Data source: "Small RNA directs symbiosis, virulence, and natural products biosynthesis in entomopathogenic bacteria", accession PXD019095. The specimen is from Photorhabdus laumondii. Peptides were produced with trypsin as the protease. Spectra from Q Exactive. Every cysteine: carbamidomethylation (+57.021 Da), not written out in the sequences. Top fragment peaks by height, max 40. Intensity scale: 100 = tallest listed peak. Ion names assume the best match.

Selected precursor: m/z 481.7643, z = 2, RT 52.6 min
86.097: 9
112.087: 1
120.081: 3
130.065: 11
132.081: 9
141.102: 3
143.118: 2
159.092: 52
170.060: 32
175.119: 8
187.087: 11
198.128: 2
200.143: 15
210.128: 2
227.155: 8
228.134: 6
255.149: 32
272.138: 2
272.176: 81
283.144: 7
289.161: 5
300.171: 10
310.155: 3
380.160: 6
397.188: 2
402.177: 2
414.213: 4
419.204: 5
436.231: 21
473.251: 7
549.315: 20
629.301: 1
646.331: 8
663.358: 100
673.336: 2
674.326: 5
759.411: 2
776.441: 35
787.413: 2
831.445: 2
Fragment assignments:
  175.119 y1
  289.161 y2
  436.231 y3
  549.315 y4
  663.358 y5
  776.441 y6
  300.171 b2
  414.213 b3
  272.138 y2-NH3
  419.204 y3-NH3
  646.331 y5-NH3
  759.411 y6-NH3
  397.188 b3-NH3
  272.176 a2
  473.251 p-NH3 2+
  200.143 int. IN-CO
  228.134 int. IN
  86.097 Imm-L/I
  112.087 Imm-R-NH3
  120.081 Imm-F
  159.092 Imm-W
Possible peptides:
#1 WINIFNR | 99%
PTMs: none; Formula: C46H67N13O10; Error: +0.7 ppm; Explained intensity: 74%; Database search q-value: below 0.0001; From protein: Hemin-degrading factor (GPY51_01925, A0A6L9JJ53); Position in protein: 276-282; Order not fixed by the main ion series: none